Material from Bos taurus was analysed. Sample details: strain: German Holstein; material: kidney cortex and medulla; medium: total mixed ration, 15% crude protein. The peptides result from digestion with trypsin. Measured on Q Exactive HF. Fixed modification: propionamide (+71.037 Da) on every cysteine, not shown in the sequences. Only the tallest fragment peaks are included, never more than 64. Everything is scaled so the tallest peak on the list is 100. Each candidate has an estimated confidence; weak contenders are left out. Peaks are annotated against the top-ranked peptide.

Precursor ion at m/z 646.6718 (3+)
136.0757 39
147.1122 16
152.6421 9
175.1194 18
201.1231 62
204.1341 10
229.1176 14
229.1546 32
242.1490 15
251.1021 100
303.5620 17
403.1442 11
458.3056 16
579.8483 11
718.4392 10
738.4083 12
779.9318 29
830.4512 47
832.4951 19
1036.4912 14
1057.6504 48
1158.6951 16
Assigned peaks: 136.0757 (imm(Y)), 175.1194 (y1), 201.1231 (int VT), 251.1021 (a2), 403.1442 (int TGED), 458.3056 (y4), 579.8483 (y10++), 779.9318 (y14++), 830.4512 (y15++), 832.4951 (y7), 1057.6504 (y9), 1158.6951 (y10)
Proposed peptide: DYTGEDVTPKNFLAVLR
Match confidence: 90%
Modified residues: none; Theoretical neutral mass: 1936.9894 Da; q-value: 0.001; Measured neutral mass: 1936.994 Da; Order not fixed by the main ion series: D1-Y2, G4-V7, P9-K10, N11-L13, A14-L16